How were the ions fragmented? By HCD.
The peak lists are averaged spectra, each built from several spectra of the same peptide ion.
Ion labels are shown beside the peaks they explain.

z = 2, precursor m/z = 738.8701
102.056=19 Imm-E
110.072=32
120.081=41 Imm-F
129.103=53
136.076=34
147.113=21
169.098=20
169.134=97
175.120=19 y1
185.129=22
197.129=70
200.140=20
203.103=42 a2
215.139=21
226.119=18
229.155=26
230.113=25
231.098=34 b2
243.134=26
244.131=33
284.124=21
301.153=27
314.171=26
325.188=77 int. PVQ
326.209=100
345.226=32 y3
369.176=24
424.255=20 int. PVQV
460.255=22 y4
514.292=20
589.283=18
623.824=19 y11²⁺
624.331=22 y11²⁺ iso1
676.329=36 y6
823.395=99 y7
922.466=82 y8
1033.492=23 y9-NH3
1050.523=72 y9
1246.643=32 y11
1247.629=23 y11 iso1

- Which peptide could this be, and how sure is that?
  1. TEPVQVFTDDLGR (99%)

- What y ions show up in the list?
  y1, y3, y4, y6, y7, y8, y9 and y11.

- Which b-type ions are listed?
  b2.